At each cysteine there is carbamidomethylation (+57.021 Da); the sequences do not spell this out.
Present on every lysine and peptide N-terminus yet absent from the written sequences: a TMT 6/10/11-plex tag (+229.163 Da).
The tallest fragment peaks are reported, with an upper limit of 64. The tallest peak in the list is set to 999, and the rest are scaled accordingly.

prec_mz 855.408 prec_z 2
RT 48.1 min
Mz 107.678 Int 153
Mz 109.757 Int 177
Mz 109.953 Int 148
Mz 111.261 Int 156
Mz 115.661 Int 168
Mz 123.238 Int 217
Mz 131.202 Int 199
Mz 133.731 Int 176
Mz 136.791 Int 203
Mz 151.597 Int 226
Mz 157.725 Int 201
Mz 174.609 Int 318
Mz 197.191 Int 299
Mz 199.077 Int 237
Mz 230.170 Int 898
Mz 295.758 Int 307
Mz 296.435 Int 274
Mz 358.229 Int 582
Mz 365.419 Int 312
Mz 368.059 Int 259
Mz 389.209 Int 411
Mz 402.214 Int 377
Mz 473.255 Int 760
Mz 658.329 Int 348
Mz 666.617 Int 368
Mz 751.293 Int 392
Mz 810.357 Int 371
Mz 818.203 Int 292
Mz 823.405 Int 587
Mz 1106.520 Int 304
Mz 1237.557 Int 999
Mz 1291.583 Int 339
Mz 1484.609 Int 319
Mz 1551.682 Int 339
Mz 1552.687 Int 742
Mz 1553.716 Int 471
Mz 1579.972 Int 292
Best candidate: QDGGALEGSSCPFR
Est. probability: 90%
Modified residues: only the fixed ones
Cleavages seen: 5 of 13
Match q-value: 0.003
Taxon: Felis catus
Measured neutral mass: 1708.801 Da
Stretches of unproven order: G3-A5, L6-E7, G8-C11, P12-R14
Fragment assignments:
Mz 107.678 Int 153 <unknown>
Mz 109.757 Int 177 <unknown>
Mz 109.953 Int 148 <unknown>
Mz 111.261 Int 156 <unknown>
Mz 115.661 Int 168 <unknown>
Mz 123.238 Int 217 <unknown>
Mz 131.202 Int 199 <unknown>
Mz 133.731 Int 176 <unknown>
Mz 136.791 Int 203 <unknown>
Mz 151.597 Int 226 <unknown>
Mz 157.725 Int 201 <unknown>
Mz 174.609 Int 318 <unknown>
Mz 197.191 Int 299 <unknown>
Mz 199.077 Int 237 <unknown>
Mz 230.170 Int 898 <cleaved tag>
Mz 295.758 Int 307 <unknown>
Mz 296.435 Int 274 <unknown>
Mz 358.229 Int 582 <b1>
Mz 365.419 Int 312 <unknown>
Mz 368.059 Int 259 <unknown>
Mz 389.209 Int 411 <unknown>
Mz 402.214 Int 377 <y3-NH3>
Mz 473.255 Int 760 <b2>
Mz 658.329 Int 348 <b5>
Mz 666.617 Int 368 <unknown>
Mz 751.293 Int 392 <unknown>
Mz 810.357 Int 371 <y7>
Mz 818.203 Int 292 <unknown>
Mz 823.405 Int 587 <unknown>
Mz 1106.520 Int 304 <unknown>
Mz 1237.557 Int 999 <y12>
Mz 1291.583 Int 339 <b11>
Mz 1484.609 Int 319 <unknown>
Mz 1551.682 Int 339 <unknown>
Mz 1552.687 Int 742 <unknown>
Mz 1553.716 Int 471 <unknown>
Mz 1579.972 Int 292 <unknown>

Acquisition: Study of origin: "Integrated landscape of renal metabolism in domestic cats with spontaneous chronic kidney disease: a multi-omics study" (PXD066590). Sample from Felis catus. Experimental condition: material: kidney cortex. Peptides were generated by digestion with trypsin. The spectra were recorded on Orbitrap Fusion Lumos.